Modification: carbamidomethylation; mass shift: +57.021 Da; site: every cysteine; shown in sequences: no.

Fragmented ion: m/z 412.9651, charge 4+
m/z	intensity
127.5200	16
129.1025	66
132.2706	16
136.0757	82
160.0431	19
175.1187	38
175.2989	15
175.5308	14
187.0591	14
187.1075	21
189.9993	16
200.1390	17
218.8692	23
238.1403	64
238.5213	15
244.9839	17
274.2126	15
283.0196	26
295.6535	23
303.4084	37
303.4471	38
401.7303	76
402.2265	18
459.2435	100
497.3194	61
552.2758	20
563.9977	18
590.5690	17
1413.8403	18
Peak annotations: y(1) 175.1187; y(4)++ 238.1403; y(5)++ 295.6535; y(7)++ 401.7303; y(8)++ 459.2435; b(5)-NH3 552.2758; immonium Y 136.0757
Likeliest peptide: KTPNQYDVIDSGRR
How sure: probable
Other possibilities: none close
Mods: none; Molecular formula: C69H113N23O24; Bond coverage: 5 of 13; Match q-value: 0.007

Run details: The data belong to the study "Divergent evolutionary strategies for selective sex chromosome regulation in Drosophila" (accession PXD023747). Sample origin: Drosophila virilis. For digestion, trypsin was used. Peptides were fragmented with HCD and the spectra were recorded on Q Exactive HF.